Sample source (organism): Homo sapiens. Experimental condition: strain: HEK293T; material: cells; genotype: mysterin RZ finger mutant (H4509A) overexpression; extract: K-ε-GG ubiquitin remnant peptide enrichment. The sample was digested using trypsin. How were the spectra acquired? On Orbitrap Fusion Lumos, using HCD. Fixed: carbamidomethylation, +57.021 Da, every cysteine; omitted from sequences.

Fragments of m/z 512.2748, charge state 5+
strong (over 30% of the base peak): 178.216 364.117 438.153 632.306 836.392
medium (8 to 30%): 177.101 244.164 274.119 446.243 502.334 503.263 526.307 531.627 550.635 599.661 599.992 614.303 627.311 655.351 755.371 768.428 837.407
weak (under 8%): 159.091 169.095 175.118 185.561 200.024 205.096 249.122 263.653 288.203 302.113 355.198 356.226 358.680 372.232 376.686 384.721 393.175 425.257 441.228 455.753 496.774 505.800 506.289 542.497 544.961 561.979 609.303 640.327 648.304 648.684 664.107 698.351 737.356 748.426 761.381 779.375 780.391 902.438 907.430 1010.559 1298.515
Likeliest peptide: LKEENFFGPKEEVK[GG]LETHIR
Estimated confidence: favoured
Other candidates: LKEENFFGPK[GG]EEVKLETHIR (outside chance); LK[GG]EENFFGPKEEVKLETHIR (outside chance)
Localization is not certain.
Source protein: Insulin-like growth factor 2 mRNA-binding protein 1 (IGF2BP1, Q9NZI8) | Residues: 474-493
Marked peaks (first sequence): 175.118 y1; 288.203 y2; 355.198 internal-PKE; 384.721 y6^2; 425.257 y3; 505.800 y7^2; 526.307 y4; 531.627 y12^3; 550.635 y13^3; 599.661 y14^3; 599.992 y14^3 13C; 614.303 b5; 648.684 y15^3; 655.351 y5; 748.426 y11^2; 761.381 b6; 768.428 y6; 1010.559 y7